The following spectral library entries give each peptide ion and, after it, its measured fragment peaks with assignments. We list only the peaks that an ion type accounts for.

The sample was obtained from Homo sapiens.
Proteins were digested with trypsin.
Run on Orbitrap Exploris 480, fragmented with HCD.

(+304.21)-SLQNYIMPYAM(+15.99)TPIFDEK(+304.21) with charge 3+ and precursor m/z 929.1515
120.081;50 = Imm-F
136.076;100 = Imm-Y
183.149;37 = int PI-CO
211.144;21 = int PI
219.080;14 = int AM(+15.99)
233.129;24 = int PY-CO
261.124;20 = int PY
305.215;45 = whole tag
332.161;29 = int PYA
392.165;11 = int MPY
392.246;27 = b1+
451.320;72 = y1+
479.196;13 = int PYAM(+15.99)
505.331;37 = b2+
580.362;35 = y2+
633.388;52 = b3+
695.392;24 = y3+
747.432;67 = b4+
842.456;48 = y4+
882.503;23 = a5+
910.495;85 = b5+
1023.582;48 = b6+
1052.591;36 = y6+
1154.625;25 = b7+
Probability correct: 98%

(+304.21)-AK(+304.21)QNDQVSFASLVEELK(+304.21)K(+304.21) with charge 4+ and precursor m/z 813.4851
120.081;48 = Imm-F
305.214;69 = whole tag
376.251;29 = b1+
404.781;10 = b2++
451.320;100 = y1+
498.855;10 = y3++
525.832;8 = b4++
563.378;15 = y4++
583.344;65 = b5++
627.900;16 = y5++
647.374;52 = b6++
677.432;19 = y6++
696.906;41 = b7++
731.418;20 = b8-H2O++
740.422;33 = b8++
804.954;18 = b9-H2O++
849.476;20 = b10++
883.623;20 = y2+
883.988;17 = b11-H2O++
892.991;15 = b11++
893.495;22 = b11++ 13C
940.528;9 = b12-H2O++
996.706;15 = y3+
1165.683;10 = b5+
1254.791;20 = y5+
1553.977;9 = y8+
Probability correct: 99%

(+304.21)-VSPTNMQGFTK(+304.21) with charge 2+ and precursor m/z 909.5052
120.081;24 = Imm-F
305.215;100 = whole tag
313.151;13 = int PTN
376.288;47 = a1+
404.282;72 = b1+
451.320;38 = y1+
473.306;10 = b2-H2O+
491.315;46 = b2+
552.367;29 = y2+
756.457;21 = y4+
803.460;17 = b5+
884.517;10 = y5+
934.501;13 = b6+
1062.558;12 = b7+
1327.699;10 = y9+
Probability correct: 99%